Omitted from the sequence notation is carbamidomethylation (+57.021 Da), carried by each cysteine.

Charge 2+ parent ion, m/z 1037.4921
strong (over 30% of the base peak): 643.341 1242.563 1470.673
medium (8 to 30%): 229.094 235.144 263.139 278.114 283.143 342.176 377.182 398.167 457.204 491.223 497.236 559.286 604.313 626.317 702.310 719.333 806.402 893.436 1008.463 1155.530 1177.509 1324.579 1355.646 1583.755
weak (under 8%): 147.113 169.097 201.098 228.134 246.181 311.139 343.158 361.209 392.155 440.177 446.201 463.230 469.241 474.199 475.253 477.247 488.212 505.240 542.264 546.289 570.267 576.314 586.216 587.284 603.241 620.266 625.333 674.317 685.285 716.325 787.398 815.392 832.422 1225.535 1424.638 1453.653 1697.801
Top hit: VYNNLDISFDSYPANDVK
Chance of being right: 0.99
Modified residues: none | Monoisotopic mass: 2072.9691 Da | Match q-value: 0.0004 | Protein: Gfo/Idh/MocA-like oxidoreductase N-terminal domain-containing protein (BJF96_g6071, A0A2J8C1F0) | Protein positions: 74-91 | Protein's organism: Verticillium dahliae | Precursor neutral mass: 2072.970 Da
Labelled peaks: 147.11 is y1 | 169.10 is int(PA) | 201.10 is int(NN-CO) | 228.13 is int(NL) | 229.09 is int(NN) | 235.14 is a2 | 246.18 is y2 | 263.14 is b2 | 278.11 is int(YN) | 342.18 is int(NNL) | 343.16 is int(NLD) | 361.21 is y3 | 377.18 is b3 | 392.16 is int(YNN) | 398.17 is int(PAND) | 446.20 is int(YPAN) | 457.20 is int(NNLD) | 463.23 is a4 | 474.20 is b4-NH3 | 475.25 is y4 | 491.22 is b4 | 497.24 is int(PANDV) | 505.24 is int(YNNL) | 546.29 is y5 | 576.31 is a5 | 587.28 is b5-NH3 | 604.31 is b5 | 625.33 is y6-H2O | 626.32 is y6-NH3 | 643.34 is y6 | 702.31 is b6-NH3 | 719.33 is b6 | 806.40 is y7 | 815.39 is b7-NH3 | 832.42 is b7 | 893.44 is y8 | 1008.46 is y9 | 1155.53 is y10 | 1225.54 is y11-NH3 | 1242.56 is y11 | 1355.65 is y12 | 1453.65 is y13-NH3 | 1470.67 is y13 | 1583.76 is y14 | 1697.80 is y15

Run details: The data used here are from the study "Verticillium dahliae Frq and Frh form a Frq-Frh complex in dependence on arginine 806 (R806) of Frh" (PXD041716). Organism(s): Verticillium dahliae JR2. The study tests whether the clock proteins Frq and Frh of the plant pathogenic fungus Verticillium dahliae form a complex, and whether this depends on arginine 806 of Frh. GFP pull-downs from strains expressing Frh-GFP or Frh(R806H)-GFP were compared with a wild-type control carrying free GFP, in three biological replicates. Sample conditions: strain: JR2; material: mycelium; medium: simulated xylem medium; time: 2 days; extract: GFP pull-down eluate. Enzymatic digestion was performed using trypsin. The mass spectrometer was Q Exactive HF. Processing: isotope clusters collapsed and converted to charge 1; other peaks left as measured.